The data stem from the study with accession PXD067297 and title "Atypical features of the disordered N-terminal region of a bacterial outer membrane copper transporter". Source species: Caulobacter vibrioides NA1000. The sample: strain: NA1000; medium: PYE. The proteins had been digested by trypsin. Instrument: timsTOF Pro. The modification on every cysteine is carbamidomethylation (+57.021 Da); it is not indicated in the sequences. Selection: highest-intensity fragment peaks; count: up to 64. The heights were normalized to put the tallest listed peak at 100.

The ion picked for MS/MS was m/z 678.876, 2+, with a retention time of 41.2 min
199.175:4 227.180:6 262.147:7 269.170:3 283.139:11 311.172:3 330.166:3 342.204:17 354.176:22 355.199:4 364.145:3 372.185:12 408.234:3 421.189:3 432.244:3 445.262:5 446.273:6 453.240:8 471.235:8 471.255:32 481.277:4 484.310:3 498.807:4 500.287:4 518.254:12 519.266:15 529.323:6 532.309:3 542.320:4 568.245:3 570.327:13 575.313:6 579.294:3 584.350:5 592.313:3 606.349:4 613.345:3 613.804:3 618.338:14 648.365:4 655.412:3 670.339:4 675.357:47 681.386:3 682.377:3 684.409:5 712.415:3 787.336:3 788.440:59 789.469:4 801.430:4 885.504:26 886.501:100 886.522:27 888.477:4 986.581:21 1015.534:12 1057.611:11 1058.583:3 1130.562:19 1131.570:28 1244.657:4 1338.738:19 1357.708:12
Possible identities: {"ILDEPLTEALSR": "99%"}
Modified residues: none; Theoretical neutral mass: 1355.7296 Da; Matched intensity: 27%; Order not fixed by the main ion series: P5-L6, A9-L10, S11-R12
Ions assigned: b2 (227.180), y2 (262.147), y6-NH3²⁺ (330.166), b3 (342.204), y4 (446.273), b4-H2O (453.240), y5 (575.313), b6 (681.386), y8 (886.501), y9 (1015.534), y10 (1130.562)
Likely co-fragmented peptide: AGATAVVIGVSAWR/2 at m/z 679.38, with b6 (471.255), y4 (519.266), b7 (570.327), y5 (618.338), y6 (675.357), y7 (788.440), y9 (986.581), y10 (1057.611)